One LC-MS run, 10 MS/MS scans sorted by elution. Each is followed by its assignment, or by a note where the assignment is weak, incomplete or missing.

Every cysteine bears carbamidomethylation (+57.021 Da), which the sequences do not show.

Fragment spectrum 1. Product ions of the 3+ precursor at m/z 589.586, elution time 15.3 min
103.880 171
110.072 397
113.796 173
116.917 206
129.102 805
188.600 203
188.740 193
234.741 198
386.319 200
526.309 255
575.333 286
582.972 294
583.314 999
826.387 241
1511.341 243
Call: not identified
Neutral mass: 1765.736 Da

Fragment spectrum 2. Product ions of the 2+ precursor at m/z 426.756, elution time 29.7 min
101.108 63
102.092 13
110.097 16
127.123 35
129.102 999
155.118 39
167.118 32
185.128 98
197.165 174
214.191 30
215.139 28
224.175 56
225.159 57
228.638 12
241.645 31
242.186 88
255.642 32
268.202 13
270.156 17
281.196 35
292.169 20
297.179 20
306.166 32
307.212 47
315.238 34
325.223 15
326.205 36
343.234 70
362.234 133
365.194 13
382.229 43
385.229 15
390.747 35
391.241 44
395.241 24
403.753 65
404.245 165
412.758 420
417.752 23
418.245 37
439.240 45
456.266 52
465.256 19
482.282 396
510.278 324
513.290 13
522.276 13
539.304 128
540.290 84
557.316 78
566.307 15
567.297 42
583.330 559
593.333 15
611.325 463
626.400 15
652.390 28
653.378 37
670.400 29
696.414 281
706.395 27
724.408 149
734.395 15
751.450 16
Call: unknown
Neutral mass: 851.497 Da

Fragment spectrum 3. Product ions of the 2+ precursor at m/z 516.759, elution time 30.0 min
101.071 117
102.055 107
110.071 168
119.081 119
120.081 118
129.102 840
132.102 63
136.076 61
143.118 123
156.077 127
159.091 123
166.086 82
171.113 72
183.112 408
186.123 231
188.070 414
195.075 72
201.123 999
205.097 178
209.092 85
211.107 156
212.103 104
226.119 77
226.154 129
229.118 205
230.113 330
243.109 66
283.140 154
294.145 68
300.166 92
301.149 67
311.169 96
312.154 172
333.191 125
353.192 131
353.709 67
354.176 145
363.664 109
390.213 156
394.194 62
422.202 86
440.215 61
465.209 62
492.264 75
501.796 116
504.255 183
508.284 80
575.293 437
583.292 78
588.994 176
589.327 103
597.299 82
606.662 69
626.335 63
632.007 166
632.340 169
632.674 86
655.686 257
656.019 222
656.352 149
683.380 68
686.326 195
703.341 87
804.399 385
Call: EVTQANGKW, firm, 99%
PTMs: none | Calculated mass: 1031.5036 Da | Protein match: Syntaxin-binding protein 1 (STXBP1, P61764) | Taxon: Homo sapiens | Neutral mass: 1031.503 Da
Peak annotations:
205.097	y1 +W
333.191	y2 +K
390.213	y3 +G
504.255	y4 +N
575.293	y5 +A
804.399	y7 +TQ
229.118	b2 +EV
686.326	y6-NH3
211.107	b2-H2O
312.154	b3-H2O
440.215	b4-H2O
102.055	a1
201.123	a2
243.109	internal ANG
283.140	internal TQA-H2O
300.166	internal NGK
301.149	internal TQA
101.071	immonium Q
159.091	immonium W

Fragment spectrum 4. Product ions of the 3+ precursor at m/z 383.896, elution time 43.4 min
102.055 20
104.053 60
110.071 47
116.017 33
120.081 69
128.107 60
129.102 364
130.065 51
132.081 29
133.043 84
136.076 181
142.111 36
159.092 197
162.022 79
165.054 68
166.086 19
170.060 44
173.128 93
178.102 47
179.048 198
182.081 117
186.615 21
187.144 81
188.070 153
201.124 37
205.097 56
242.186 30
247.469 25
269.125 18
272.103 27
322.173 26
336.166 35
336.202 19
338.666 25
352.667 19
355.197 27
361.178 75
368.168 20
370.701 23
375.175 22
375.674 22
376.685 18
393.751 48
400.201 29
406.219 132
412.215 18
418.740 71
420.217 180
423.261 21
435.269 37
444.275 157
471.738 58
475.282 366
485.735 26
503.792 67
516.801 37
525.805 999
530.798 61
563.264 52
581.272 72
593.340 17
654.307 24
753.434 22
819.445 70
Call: VTISRGRVVY, firm, 98%
PTMs: none | Calculated mass: 1148.6666 Da | Protein match: Dihydropyrimidinase-related protein 5 (DPYSL5, Q9BPU6) | Taxon: Homo sapiens | Neutral mass: 1148.666 Da
Peak annotations:
182.081	y1 +Y
593.340	y5
418.740	y7++ +SR
475.282	y8++ +I
525.805	y9++ +T
201.124	b2 +VT
435.269	b8++
819.445	y7-NH3
516.801	y9-H2O++
753.434	b7-NH3
173.128	a2
136.076	immonium Y

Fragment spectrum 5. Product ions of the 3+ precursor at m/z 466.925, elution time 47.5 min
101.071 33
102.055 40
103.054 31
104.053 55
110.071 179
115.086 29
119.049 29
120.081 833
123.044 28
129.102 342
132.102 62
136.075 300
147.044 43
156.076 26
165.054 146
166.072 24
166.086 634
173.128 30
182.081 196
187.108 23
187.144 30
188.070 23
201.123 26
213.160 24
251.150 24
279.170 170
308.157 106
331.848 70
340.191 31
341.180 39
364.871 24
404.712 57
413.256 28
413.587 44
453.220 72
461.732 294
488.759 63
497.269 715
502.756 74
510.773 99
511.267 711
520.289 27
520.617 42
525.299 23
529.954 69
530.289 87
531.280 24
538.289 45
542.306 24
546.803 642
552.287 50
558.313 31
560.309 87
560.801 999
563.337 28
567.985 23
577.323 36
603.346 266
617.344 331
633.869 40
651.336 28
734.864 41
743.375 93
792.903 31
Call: RQTRHENVVLF, firm, 98%
PTMs: none | Calculated mass: 1397.7528 Da | Neutral mass: 1397.753 Da
Peak annotations:
166.086	y1 +F
279.170	y2 +L
340.191	b5++
404.712	b6++ +E
461.732	b7++ +N
511.267	b8++ +V
560.801	b9++ +V
617.344	b10++ +L
453.220	b7-NH3++
502.756	b8-NH3++
552.287	b9-NH3++
213.160	internal VL
101.071	immonium Q
102.055	immonium E
110.071	immonium H
120.081	immonium F

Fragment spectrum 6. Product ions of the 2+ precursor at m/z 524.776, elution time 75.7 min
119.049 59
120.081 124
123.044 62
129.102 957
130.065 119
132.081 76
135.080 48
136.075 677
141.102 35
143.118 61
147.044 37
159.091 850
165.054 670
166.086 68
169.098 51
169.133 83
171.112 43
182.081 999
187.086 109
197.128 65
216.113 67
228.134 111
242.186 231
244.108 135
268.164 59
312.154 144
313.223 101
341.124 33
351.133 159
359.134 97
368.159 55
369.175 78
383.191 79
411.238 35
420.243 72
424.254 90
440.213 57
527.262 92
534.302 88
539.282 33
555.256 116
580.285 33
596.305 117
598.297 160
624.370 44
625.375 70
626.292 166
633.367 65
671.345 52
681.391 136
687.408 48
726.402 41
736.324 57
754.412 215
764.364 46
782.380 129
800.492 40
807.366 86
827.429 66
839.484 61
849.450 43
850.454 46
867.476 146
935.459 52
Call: LKAPVDGWY, good, 95%
PTMs: none | Calculated mass: 1047.5389 Da | Protein match: Protein kinase C gamma type (PRKCG, P05129) | Taxon: Homo sapiens | Neutral mass: 1047.537 Da
Peak annotations:
182.081	y1 +Y
368.159	y2 +W
736.324	y6
807.366	y7 +A
935.459	y8 +K
242.186	b2 +LK
313.223	b3 +A
624.370	b6 +PVD
681.391	b7 +G
867.476	b8 +W
197.128	b4-NH3++
268.164	internal APV
312.154	internal PVD
359.134	internal DGW
369.175	internal PVDG
383.191	internal APVD
555.256	internal PVDGW
136.075	immonium Y
159.091	immonium W

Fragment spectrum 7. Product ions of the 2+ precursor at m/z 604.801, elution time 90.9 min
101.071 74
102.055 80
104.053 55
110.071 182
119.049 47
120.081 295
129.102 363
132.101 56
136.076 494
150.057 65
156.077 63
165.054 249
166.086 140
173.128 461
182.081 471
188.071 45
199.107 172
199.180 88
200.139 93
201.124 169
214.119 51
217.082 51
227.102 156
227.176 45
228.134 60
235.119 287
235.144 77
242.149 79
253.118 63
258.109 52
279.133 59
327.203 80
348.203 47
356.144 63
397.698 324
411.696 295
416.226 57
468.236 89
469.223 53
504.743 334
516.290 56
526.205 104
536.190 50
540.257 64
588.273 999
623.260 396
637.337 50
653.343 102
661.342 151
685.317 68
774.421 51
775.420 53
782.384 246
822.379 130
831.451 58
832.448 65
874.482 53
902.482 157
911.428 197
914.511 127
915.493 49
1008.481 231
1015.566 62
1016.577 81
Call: SLPEELARMY, firm, 99%
PTMs: none | Calculated mass: 1207.5907 Da | Protein match: [Pyruvate dehydrogenase [acetyl-transferring]]-phosphatase 1, mitochondrial (PDP1, Q9P0J1) | Taxon: Homo sapiens | Neutral mass: 1207.587 Da
Peak annotations:
182.081	y1 +Y
469.223	y3 +RM
540.257	y4 +A
653.343	y5 +L
782.384	y6 +E
911.428	y7 +E
1008.481	y8 +P
504.743	y8++
201.124	b2 +SL
173.128	a2
356.144	internal PEE
102.055	immonium E
104.053	immonium M
136.076	immonium Y

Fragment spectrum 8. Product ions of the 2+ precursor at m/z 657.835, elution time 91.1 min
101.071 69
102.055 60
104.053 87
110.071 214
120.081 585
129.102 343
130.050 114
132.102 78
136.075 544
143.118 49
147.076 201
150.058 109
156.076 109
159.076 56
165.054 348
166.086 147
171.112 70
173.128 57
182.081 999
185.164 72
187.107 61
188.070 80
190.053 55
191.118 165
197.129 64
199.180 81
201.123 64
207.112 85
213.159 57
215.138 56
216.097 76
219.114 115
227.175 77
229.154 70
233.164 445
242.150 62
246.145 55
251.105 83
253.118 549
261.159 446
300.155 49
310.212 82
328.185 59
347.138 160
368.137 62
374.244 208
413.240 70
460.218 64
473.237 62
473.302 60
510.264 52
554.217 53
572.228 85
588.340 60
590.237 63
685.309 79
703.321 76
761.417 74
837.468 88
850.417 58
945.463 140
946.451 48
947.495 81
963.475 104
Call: FIIVDSSNSVAY, good, 95%
PTMs: none | Calculated mass: 1313.6503 Da | Protein match: Protein SCAI (SCAI, Q8N9R8) | Taxon: Homo sapiens | Neutral mass: 1313.655 Da
Peak annotations:
182.081	y1 +Y
253.118	y2 +A
261.159	b2 +FI
374.244	b3 +I
588.340	b5 +VD
963.475	b9
945.463	b9-H2O
946.451	b9-NH3
233.164	a2
143.118	internal VA-CO
171.112	internal VA
185.164	internal IV-CO
187.107	internal SV
199.180	internal II-CO
213.159	internal IV
227.175	internal II
328.185	internal IVD
120.081	immonium F
136.075	immonium Y

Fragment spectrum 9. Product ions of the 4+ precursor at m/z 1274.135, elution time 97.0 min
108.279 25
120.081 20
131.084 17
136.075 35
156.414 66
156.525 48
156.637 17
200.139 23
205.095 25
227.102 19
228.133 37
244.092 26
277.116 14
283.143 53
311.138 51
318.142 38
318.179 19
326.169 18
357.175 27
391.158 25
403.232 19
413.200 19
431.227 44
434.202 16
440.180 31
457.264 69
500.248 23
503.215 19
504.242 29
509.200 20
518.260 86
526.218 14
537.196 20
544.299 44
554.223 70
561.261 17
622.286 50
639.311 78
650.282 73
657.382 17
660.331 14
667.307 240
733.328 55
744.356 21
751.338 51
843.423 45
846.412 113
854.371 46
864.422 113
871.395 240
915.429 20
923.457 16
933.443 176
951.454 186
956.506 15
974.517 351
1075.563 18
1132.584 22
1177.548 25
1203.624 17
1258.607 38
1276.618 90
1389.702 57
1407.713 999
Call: unassigned
Neutral mass: 5092.511 Da

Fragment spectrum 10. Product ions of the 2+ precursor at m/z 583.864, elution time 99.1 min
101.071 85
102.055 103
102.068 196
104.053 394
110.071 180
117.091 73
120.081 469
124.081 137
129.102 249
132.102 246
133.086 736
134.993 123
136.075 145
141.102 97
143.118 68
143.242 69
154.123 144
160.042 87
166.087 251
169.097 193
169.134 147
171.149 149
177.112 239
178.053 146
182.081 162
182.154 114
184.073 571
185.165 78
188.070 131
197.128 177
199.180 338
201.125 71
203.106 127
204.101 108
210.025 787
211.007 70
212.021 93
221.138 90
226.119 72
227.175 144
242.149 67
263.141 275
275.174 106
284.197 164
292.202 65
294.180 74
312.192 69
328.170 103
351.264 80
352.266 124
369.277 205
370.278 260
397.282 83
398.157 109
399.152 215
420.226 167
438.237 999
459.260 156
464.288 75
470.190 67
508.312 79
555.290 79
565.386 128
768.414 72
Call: LIGLPTIPVML, good, 90%
PTMs: none | Calculated mass: 1165.7145 Da | Protein match: E3 ubiquitin-protein ligase MARCHF5 (MARCHF5, Q9NX47) | Taxon: Homo sapiens | Neutral mass: 1165.713 Da
Peak annotations:
132.102	y1 +L
263.141	y2 +M
459.260	y4 +PV
227.175	b2 +LI
284.197	b3 +G
397.282	b4 +L
199.180	a2
104.053	immonium M

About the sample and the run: Sampled organism(s): Homo sapiens. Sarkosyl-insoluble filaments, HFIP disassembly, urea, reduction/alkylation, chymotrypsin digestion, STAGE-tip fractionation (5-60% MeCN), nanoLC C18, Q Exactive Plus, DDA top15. Conditions of this sample: material: prefrontal cortex, sarkosyl-insoluble filament extract; clinical group: FTLD-TDP type C; extract: sarkosyl-insoluble, chymotrypsin digest; fraction: 4. The proteins underwent chymotrypsin digestion. Spectra from Q Exactive Plus, fragmentation method HCD.